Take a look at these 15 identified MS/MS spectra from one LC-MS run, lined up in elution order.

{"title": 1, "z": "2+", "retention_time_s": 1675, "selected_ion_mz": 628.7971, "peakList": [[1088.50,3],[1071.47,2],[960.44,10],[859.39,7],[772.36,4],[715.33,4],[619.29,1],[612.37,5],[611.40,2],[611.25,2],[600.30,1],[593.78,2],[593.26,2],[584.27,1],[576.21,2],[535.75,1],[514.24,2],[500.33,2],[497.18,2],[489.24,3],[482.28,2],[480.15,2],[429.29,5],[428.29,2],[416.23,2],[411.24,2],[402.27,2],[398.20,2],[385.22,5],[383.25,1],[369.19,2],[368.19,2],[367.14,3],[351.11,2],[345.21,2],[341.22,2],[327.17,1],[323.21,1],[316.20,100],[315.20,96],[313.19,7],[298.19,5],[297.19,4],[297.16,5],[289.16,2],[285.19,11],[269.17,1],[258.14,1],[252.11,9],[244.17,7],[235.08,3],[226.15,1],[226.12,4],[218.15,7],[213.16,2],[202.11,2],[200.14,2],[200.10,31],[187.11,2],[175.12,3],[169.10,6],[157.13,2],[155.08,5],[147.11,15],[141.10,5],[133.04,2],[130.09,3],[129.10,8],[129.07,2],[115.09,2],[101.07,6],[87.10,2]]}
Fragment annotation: 175.12 y1, 289.16 y2, 489.24 y4, 715.33 y6, 772.36 y7, 859.39 y8, 960.44 y9, 1088.50 y10, 169.10 b2, 297.16 b3, 398.20 b4, 1071.47 y10-17, 535.75 y10-18^2+, 584.27 y11-18^2+, 141.10 a2, 101.07 imm. Q
First choice: APQTSGPEAENR (90%)
Chemical formula: C50H81N17O21

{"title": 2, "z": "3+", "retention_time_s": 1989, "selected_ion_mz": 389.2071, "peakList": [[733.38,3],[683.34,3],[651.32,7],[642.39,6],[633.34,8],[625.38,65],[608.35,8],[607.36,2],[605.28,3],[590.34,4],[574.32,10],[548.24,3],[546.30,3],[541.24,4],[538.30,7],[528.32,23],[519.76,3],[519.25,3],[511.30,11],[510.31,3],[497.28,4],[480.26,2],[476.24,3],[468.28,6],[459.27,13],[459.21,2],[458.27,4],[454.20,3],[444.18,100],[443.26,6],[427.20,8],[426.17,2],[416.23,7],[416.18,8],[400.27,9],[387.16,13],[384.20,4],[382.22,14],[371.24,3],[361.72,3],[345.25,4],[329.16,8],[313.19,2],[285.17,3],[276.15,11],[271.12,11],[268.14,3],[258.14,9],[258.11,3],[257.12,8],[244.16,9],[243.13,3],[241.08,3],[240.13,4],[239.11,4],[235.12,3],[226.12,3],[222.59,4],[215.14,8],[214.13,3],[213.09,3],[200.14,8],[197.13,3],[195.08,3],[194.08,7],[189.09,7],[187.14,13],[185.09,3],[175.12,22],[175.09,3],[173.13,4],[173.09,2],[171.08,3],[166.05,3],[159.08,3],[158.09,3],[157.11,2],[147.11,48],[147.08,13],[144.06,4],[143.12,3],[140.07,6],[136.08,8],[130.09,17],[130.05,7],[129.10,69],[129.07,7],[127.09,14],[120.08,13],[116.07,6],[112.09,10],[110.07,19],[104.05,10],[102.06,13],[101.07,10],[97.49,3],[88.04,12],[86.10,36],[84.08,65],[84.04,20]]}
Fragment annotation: 147.11 y1, 244.16 y2, 400.27 y3, 528.32 y4, 625.38 y5, 313.19 y5^2+, 361.72 y6^2+, 468.28 y8^2+, 387.16 b3, 194.08 b3^2+, 444.18 b4, 222.59 b4^2+, 271.12 b5^2+, 129.10 y1-18, 130.09 y1-17, 510.31 y4-18, 511.30 y4-17, 608.35 y5-17, 426.17 b4-18, 88.04 a1, 329.16 int. DRG, 382.22 int. PQR, 84.04 imm. Q-17, 84.08 imm. K-17, 101.07 imm. Q, 112.09 imm. R-17
First choice: DDRGPPQRPK (99%)
Chemical formula: C48H80N18O16

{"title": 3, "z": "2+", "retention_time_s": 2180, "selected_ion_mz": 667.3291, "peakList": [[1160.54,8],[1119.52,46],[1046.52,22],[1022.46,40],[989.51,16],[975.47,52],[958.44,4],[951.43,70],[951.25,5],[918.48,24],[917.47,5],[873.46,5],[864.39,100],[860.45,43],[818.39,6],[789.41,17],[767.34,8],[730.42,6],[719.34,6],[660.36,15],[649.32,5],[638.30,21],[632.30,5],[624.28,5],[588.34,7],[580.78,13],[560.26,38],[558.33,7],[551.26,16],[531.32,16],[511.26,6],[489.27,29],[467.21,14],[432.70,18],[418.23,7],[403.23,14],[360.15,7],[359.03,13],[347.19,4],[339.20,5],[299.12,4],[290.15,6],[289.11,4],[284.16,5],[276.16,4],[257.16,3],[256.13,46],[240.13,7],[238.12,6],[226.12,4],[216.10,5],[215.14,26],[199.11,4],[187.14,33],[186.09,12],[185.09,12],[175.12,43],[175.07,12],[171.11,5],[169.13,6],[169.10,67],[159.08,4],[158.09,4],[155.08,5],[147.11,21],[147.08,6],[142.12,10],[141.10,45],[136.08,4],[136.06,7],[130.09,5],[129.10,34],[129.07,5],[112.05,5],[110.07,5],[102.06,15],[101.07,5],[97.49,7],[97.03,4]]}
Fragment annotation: 147.11 y1, 276.16 y2, 638.30 y6, 767.34 y7, 864.39 y8, 432.70 y8^2+, 951.43 y9, 1022.46 y10, 1119.52 y11, 560.26 y11^2+, 215.14 b2, 129.10 y1-18, 130.09 y1-17, 467.21 y9-18^2+, 187.14 a2, 238.12 int. PAS-18, 256.13 int. PAS, 102.06 imm. E
First choice: LTPASPESSSTEK (99%)
Chemical formula: C55H92N14O24
Another precursor seems to contribute: SSNADAEEKLDR (2+), giving 175.07 b2, 175.12 y1, 289.11 b3, 290.15 y2, 360.15 b4, 403.23 y3, 531.32 y4, 660.36 y5, 789.41 y6, 860.45 y7, 975.47 y8

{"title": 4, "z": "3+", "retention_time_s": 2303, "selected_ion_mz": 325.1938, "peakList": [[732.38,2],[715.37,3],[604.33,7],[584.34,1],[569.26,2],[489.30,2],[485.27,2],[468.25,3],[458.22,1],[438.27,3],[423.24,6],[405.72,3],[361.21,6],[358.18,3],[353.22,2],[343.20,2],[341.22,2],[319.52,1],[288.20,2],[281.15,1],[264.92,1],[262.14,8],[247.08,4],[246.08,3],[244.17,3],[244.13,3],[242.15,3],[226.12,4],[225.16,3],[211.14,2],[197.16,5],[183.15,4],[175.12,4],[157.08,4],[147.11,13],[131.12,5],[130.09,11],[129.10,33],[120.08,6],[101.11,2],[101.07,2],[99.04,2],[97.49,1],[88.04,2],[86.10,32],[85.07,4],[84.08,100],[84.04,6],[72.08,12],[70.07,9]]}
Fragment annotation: 147.11 y1, 262.14 y2, 361.21 y3, 489.30 y4, 604.33 y5, 732.38 y6, 423.24 y7^2+, 485.27 b4, 129.10 y1-18, 130.09 y1-17, 244.13 y2-18, 343.20 y3-18, 358.18 y6-17^2+, 225.16 b2-17, 353.22 b3-17, 468.25 b4-17, 405.72 b7-17^2+, 101.11 a1, 319.52 prec-17^3+, 458.22 int. DKVD, 72.08 imm. V, 84.04 imm. Q-17, 84.08 imm. K-17, 86.10 imm. L/I, 88.04 imm. D, 101.07 imm. Q
First choice: KLQDKVDK (99%)
Chemical formula: C42H76N12O14
Species: Macaca mulatta

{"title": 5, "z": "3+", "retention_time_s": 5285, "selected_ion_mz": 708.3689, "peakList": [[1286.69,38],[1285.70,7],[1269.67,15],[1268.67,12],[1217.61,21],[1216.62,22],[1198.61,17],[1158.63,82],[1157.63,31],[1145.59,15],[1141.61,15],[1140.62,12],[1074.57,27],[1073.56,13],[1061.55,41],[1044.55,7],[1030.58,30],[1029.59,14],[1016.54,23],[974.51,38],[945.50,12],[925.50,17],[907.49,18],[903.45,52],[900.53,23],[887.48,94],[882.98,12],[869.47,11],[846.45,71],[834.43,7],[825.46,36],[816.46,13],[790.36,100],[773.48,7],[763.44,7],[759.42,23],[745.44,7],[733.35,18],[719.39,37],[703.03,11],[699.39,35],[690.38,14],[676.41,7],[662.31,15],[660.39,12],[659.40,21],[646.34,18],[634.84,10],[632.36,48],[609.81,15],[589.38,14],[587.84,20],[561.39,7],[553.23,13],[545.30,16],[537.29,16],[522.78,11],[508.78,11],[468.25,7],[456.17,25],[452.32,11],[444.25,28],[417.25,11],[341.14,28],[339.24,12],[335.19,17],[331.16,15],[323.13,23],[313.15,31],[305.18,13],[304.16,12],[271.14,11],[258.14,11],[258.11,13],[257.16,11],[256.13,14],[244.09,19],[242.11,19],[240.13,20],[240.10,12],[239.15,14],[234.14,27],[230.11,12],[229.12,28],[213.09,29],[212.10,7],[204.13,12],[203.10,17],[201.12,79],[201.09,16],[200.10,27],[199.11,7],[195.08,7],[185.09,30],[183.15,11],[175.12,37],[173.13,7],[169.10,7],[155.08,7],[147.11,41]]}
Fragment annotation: 147.11 y1, 234.14 y2, 335.19 y3, 632.36 y6, 719.39 y7, 887.48 y9, 444.25 y9^2+, 974.51 y10, 1061.55 y11, 1198.61 y12, 825.46 y16^2+, 882.98 y17^2+, 925.50 b8, 869.47 y9-18, 816.46 y16-18^2+, 213.09 b2-18, 341.14 b3-18, 456.17 b4-18, 553.23 b5-18, 907.49 b8-18, 1044.55 b9-18, 522.78 b9-18^2+, 609.81 b11-18^2+, 203.10 a2, 331.16 a3, 256.13 int. SPA, 339.24 int. PLK, 452.32 int. PLKL, 589.38 int. PLKLH, 676.41 int. PLKLHS
First choice: ETQDPLKLHSSPASPSLTSK (99%)
Chemical formula: C91H151N25O33

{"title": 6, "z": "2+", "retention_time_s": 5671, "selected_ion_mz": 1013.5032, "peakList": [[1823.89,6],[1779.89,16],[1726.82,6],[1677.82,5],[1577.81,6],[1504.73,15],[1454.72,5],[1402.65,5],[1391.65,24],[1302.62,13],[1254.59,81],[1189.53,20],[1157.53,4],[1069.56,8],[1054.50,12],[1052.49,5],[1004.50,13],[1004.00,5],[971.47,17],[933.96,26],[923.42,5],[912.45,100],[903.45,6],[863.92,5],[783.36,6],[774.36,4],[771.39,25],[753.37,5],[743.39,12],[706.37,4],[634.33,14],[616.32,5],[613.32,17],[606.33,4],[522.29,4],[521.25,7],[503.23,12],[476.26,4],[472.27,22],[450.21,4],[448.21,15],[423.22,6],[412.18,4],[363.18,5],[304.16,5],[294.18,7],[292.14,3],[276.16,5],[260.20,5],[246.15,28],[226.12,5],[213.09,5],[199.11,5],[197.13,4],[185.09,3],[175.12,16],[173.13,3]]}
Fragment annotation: 260.20 y2, 476.26 y4, 923.42 y9, 1052.49 y10, 1189.53 y11, 1302.62 y12, 1726.82 y16, 863.92 y16^2+, 1823.89 y17, 912.45 y17^2+, 903.45 y17-18^2+, 185.09 b2-18, 706.37 b7-18, 1004.50 prec-18^2+, 294.18 int. PPV, 423.22 int. PPVE
First choice: TTPPVEVLHESESSGSEIK (90%)
Chemical formula: C86H140N22O34

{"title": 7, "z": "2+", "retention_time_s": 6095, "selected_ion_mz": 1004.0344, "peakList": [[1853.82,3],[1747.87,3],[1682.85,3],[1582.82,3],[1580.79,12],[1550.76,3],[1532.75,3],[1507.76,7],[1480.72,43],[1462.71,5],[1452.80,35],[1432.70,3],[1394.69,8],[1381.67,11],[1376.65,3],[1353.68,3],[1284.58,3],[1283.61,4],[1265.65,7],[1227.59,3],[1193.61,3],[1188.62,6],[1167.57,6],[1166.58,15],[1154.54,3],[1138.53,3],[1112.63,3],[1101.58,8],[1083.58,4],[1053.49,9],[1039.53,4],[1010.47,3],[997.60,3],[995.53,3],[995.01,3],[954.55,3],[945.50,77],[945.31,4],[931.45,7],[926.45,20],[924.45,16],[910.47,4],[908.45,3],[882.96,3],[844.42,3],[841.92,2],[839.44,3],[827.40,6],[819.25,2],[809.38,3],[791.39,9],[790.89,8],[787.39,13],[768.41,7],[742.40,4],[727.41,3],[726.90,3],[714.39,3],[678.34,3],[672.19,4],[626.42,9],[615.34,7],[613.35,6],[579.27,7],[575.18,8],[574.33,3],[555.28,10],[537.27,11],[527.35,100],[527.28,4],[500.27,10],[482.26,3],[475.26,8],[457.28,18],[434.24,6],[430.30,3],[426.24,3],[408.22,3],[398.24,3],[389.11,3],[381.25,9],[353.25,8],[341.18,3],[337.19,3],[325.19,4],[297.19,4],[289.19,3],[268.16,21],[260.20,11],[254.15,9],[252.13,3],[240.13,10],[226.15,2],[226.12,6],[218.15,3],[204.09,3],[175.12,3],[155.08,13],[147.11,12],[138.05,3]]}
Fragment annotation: 147.11 y1, 260.20 y2, 430.30 y4, 527.35 y5, 626.42 y6, 997.60 y10, 1112.63 y11, 1452.80 y14, 726.90 y14^2+, 155.08 b2, 254.15 b3, 325.19 b4, 426.24 b5, 555.28 b6, 1010.47 b10, 1138.53 b11, 1381.67 b14, 1480.72 b15, 1747.87 b18, 408.22 b5-18, 537.27 b6-18, 1462.71 b15-18, 809.38 b17-17^2+, 226.15 a3, 297.19 a4, 398.24 a5, 995.53 prec-17^2+, 268.16 int. PVA, 341.18 int. PDK, 381.25 int. PGLL
First choice: GPVATEPDKDQGSVVPGLLK (90%)
Chemical formula: C88H147N23O30

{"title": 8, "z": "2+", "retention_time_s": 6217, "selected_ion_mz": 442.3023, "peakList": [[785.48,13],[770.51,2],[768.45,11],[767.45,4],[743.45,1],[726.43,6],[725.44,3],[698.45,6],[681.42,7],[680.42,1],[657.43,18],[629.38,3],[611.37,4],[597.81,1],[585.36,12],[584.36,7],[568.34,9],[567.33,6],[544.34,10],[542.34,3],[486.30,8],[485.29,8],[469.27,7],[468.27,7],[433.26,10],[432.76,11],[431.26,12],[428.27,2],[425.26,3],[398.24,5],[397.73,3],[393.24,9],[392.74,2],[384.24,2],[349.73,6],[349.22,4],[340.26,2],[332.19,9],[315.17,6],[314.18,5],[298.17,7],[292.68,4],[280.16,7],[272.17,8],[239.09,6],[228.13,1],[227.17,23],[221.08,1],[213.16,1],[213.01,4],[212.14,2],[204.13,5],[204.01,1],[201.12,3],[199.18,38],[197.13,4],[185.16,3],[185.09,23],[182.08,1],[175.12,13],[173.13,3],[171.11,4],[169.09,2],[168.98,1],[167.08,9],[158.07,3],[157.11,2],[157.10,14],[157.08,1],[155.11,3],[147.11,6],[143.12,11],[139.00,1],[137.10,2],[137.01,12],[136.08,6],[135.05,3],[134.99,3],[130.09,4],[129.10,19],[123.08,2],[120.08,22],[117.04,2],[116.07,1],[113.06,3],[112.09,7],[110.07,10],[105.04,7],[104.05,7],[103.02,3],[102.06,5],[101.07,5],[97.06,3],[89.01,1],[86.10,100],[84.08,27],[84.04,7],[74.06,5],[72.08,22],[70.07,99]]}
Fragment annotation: 147.11 y1, 204.13 y2, 332.19 y3, 431.26 y4, 544.34 y5, 657.43 y6, 770.51 y7, 227.17 b2, 340.26 b3, 129.10 y1-18, 130.09 y1-17, 314.18 y3-18, 315.17 y3-17, 199.18 a2, 398.24 int. LVQG, 72.08 imm. V, 84.04 imm. Q-17, 84.08 imm. K-17, 86.10 imm. L/I, 101.07 imm. Q
First choice: LLLLVQGK (99%)
Chemical formula: C42H78N10O10

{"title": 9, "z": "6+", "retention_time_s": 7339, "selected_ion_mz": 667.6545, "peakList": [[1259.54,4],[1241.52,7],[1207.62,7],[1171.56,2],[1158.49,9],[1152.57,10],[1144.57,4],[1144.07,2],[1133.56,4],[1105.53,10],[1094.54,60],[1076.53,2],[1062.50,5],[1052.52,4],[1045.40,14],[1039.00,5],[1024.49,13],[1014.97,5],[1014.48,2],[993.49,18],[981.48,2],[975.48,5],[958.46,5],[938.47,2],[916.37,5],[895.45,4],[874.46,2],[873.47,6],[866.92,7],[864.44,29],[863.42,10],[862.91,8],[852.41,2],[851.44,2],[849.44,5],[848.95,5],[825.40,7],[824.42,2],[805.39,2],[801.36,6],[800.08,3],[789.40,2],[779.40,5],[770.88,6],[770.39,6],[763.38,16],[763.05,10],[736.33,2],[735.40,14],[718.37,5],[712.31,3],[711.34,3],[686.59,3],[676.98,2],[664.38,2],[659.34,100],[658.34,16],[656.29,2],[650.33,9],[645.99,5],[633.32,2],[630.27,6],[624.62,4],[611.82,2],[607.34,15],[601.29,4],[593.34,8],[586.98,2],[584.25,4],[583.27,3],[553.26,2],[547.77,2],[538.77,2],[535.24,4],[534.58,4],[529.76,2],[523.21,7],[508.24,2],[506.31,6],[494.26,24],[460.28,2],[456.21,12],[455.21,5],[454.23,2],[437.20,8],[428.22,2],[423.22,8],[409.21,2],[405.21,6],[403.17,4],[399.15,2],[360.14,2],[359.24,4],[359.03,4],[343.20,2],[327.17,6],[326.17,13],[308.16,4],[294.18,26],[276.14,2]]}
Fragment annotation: 658.34 y6, 873.47 y8, 866.92 y15^2+, 981.48 y17^2+, 1039.00 y18^2+, 1144.07 y20^2+, 763.05 y20^3+, 916.37 b7, 1045.40 b8, 523.21 b8^2+, 1158.49 b9, 1259.54 b10, 630.27 b10^2+, 1241.52 b10-18, 763.38 y20^3+ 13C, 1144.57 y20^2+ 13C
First choice: MEFHDQQELTPSAAEPLDTKEEESEKQSKPGEDLK (90%)
Chemical formula: C169H266N44O66S

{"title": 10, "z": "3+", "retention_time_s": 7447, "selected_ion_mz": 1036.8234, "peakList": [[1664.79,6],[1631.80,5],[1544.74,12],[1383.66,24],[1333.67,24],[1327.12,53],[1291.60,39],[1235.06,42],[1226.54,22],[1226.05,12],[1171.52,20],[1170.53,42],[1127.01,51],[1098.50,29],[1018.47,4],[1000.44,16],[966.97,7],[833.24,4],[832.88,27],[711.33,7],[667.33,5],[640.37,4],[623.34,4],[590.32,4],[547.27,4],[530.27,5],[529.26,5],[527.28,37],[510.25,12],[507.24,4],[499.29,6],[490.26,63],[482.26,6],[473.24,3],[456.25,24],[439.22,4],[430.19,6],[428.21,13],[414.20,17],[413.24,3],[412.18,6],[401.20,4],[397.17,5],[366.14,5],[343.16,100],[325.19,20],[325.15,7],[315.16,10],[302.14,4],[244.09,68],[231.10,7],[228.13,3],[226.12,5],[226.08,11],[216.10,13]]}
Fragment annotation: 590.32 y6, 1333.67 y12, 667.33 y12^2+, 1664.79 y15, 832.88 y15^2+, 1000.44 y18^2+, 1098.50 y20^2+, 1127.01 y21^2+, 1170.53 y22^2+, 1235.06 y23^2+, 1291.60 y24^2+, 1327.12 y25^2+, 1383.66 y26^2+, 244.09 b2, 343.16 b3, 456.25 b4, 527.28 b5, 640.37 b6, 473.24 y9-17^2+, 1226.05 y23-18^2+, 1226.54 y23-17^2+, 226.08 b2-18, 325.15 b3-18, 439.22 b4-17, 510.25 b5-17, 623.34 b6-17, 216.10 a2, 315.16 a3, 499.29 a5, 401.20 int. AIES, 413.24 int. EVIA
First choice: NEVIAIESGPVGYDSEDELEESRGTLGSR (90%)
Chemical formula: C129H206N36O53

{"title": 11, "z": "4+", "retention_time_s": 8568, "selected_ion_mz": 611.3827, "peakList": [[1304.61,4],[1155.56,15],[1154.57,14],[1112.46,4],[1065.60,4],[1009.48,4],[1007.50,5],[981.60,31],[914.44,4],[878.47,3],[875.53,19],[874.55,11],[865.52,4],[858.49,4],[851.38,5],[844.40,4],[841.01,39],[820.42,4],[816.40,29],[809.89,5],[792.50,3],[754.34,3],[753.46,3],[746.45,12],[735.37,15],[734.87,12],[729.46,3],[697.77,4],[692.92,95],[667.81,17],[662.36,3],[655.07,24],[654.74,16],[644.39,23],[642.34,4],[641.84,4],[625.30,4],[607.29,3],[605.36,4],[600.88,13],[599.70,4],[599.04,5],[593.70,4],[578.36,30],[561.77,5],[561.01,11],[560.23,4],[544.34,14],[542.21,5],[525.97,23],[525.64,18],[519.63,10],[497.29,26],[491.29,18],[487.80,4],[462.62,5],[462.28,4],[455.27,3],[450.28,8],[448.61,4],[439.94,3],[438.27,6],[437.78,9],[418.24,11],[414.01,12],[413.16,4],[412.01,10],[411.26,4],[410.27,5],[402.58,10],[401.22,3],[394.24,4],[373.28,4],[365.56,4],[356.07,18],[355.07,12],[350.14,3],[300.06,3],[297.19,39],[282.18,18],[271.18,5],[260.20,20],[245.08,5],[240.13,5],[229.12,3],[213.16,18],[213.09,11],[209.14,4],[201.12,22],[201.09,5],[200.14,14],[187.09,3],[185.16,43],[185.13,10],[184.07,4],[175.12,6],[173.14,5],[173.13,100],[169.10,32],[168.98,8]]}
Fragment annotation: 175.12 y1, 487.80 y9^2+, 544.34 y10^2+, 600.88 y11^2+, 644.39 y12^2+, 692.92 y13^2+, 462.28 y13^3+, 841.01 y16^2+, 561.01 y16^3+, 981.60 y19^2+, 654.74 y19^3+, 753.46 y22^3+, 185.13 b2, 282.18 b3, 578.36 b6, 858.49 y8-17, 297.19 int. PAK, 394.24 int. PAKP, 410.27 int. LPAK, 411.26 int. PSLL, 462.62 y13^3+ 13C, 655.07 y19^3+ 13C
First choice: ALPAKPALPAKPSLLVPVGPRPPR (99%)
Chemical formula: C115H196N32O26

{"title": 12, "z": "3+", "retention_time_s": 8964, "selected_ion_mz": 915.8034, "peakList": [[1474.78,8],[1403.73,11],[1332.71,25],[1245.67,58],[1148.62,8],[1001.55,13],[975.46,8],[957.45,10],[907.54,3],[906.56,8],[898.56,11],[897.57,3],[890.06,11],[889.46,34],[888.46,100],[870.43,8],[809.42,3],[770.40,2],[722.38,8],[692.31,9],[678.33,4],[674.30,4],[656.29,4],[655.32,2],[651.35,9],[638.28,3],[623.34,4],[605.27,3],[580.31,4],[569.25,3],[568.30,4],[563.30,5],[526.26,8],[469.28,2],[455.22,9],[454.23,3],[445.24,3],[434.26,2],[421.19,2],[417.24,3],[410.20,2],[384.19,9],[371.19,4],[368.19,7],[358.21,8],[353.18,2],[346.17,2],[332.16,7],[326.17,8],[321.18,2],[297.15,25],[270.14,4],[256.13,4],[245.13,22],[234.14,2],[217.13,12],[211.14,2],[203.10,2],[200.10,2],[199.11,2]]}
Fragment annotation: 234.14 y2, 321.18 y3, 434.26 y4, 563.30 y5, 678.33 y6, 888.46 y8, 1001.55 y9, 1148.62 y10, 1245.67 y11, 623.34 y11^2+, 1332.71 y12, 1403.73 y13, 1474.78 y14, 605.27 b6, 692.31 b7, 975.46 b10, 270.14 b3-18, 371.19 b4-18, 674.30 b7-18, 870.43 b9-18, 957.45 b10-18, 200.10 int. AQ, 203.10 int. TT, 211.14 int. IP, 217.13 int. PF-28, 245.13 int. PF, 256.13 int. SPA, 297.15 int. PAQ, 326.17 int. PLD, 332.16 int. SPF, 358.21 int. PFI, 368.19 int. PAQA, 384.19 int. SPAQ, 526.26 int. PAQAAS, 568.30 int. PLDEL, 580.31 int. PVSPAQ
First choice: VSTTTDSPVSPAQAASPFIPLDELSSK (99%)
Chemical formula: C120H193N29O44
Species: Macaca mulatta

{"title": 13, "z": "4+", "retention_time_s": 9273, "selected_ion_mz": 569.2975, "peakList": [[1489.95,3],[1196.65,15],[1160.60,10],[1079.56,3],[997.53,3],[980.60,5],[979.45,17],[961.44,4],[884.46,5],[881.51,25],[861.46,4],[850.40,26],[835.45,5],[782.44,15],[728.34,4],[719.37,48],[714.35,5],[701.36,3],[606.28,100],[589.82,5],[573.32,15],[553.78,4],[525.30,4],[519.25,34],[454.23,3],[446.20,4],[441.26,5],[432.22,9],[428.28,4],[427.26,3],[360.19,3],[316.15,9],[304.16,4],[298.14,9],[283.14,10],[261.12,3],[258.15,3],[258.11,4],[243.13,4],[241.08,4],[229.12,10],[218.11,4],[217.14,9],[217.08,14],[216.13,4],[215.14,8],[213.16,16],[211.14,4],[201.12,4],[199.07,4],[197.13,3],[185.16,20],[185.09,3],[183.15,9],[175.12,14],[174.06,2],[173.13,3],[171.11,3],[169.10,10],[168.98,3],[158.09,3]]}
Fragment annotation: 175.12 y1, 304.16 y2, 432.22 y3, 519.25 y4, 606.28 y5, 719.37 y6, 360.19 y6^2+, 850.40 y7, 979.45 y8, 213.16 b2, 428.28 b4, 782.44 b8, 881.51 b9, 441.26 b9^2+, 1196.65 b12, 158.09 y1-17, 701.36 y6-18, 961.44 y8-18, 525.30 b11-18^2+, 589.82 b12-18^2+, 185.16 a2, 169.10 int. PA, 173.13 int. LS-28, 199.07 int. SE-18, 201.12 int. LS, 216.13 int. SK, 217.08 int. SE, 229.12 int. EV, 258.11 int. QE, 298.14 int. PAE, 316.15 int. VSE, 454.23 int. PAEGV
First choice: VLSKPAEGVVSEVEMLSSQER (99%)
Chemical formula: C96H164N26O35S

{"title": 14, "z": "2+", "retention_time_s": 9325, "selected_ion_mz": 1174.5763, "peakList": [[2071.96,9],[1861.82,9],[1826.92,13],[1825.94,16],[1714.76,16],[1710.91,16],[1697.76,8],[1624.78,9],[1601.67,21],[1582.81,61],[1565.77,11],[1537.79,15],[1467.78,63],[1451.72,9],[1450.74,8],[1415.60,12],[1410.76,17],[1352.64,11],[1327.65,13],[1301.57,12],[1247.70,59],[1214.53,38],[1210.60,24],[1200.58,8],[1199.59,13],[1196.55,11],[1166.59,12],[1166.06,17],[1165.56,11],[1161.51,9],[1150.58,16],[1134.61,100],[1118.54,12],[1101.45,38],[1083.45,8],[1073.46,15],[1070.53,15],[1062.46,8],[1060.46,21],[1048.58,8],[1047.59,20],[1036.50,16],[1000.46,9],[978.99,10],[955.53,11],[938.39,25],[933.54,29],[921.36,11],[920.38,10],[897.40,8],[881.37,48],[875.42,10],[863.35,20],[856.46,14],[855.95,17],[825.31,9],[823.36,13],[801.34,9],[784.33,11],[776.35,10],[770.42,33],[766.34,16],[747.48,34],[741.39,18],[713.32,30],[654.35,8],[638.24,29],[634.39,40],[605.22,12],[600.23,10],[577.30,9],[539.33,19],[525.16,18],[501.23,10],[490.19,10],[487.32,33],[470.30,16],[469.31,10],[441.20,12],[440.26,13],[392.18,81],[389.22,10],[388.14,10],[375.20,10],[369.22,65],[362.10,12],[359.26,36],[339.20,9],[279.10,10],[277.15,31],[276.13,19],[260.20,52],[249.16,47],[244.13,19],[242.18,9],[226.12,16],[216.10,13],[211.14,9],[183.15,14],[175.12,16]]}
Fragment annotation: 260.20 y2, 359.26 y3, 487.32 y4, 634.39 y5, 747.48 y6, 933.54 y8, 1134.61 y10, 1247.70 y11, 1410.76 y12, 1467.78 y13, 1582.81 y14, 1710.91 y15, 855.95 y15^2+, 1825.94 y16, 978.99 y17^2+, 1036.50 y18^2+, 277.15 b2, 392.18 b3, 638.24 b5, 766.34 b6, 881.37 b7, 938.39 b8, 1101.45 b9, 1214.53 b10, 1301.57 b11, 1415.60 b12, 1601.67 b14, 801.34 b14^2+, 1714.76 b15, 1861.82 b16, 242.18 y2-18, 469.31 y4-18, 470.30 y4-17, 863.35 b7-18, 920.38 b8-18, 921.36 b8-17, 1083.45 b9-18, 249.16 a2, 1073.46 a9, 1165.56 prec-18^2+, 1166.06 prec-17^2+, 244.13 int. DK, 276.13 int. FQ, 279.10 int. YD, 362.10 int. DMD, 375.20 int. FQV, 388.14 int. SNGE, 389.22 int. LFQ, 490.19 int. DMDK, 525.16 int. YDMD
First choice: IYDMDKDGYISNGELFQVLK (99%)
Chemical formula: C106H162N24O34S

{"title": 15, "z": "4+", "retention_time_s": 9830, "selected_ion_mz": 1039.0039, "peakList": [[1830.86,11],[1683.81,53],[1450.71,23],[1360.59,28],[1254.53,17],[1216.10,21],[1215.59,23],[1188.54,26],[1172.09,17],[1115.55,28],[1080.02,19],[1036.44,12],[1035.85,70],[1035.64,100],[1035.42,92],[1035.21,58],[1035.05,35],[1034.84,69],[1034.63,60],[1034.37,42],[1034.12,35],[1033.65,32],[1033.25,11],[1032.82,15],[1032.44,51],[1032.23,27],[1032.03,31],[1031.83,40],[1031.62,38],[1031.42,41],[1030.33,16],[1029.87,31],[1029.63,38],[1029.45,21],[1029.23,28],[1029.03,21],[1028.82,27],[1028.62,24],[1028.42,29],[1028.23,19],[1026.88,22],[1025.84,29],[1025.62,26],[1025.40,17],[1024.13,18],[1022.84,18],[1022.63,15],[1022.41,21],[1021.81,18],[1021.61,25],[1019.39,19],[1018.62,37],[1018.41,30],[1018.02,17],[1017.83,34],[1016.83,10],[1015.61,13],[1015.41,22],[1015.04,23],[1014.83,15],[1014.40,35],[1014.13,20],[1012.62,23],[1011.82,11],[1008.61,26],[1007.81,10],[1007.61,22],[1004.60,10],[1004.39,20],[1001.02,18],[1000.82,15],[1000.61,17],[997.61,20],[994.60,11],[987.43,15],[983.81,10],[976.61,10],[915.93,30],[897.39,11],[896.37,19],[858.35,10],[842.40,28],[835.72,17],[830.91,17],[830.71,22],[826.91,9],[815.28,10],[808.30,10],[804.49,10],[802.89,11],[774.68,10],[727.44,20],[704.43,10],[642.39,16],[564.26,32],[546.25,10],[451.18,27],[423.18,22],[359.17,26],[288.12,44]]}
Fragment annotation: 1188.54 y10, 1360.59 y12, 1683.81 y15, 842.40 y15^2+, 1830.86 y16, 915.93 y16^2+, 1080.02 y19^2+, 1115.55 y20^2+, 1172.09 y21^2+, 1215.59 y22^2+, 288.12 b3, 451.18 b4, 564.26 b5, 896.37 b8, 1254.53 b11, 359.17 y6-17^2+, 546.25 b5-18, 423.18 a4
First choice: SEAYITC[+57.0215]APFNPAATESIATNIFPLLGDHTSENKTDEK (90%)
Chemical formula: C181H278N46O64S

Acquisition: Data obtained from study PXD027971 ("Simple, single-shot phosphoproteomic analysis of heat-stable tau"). Species in the dataset: Macaca mulatta and Rattus norvegicus. Sample conditions: material: dorsolateral prefrontal cortex; time: 19.5 years of age; age group: aged, low tau phosphorylation; extract: heat-stable fraction, total lysate (unenriched). Proteolytic enzyme: trypsin. For these measurements the instrument was Q Exactive.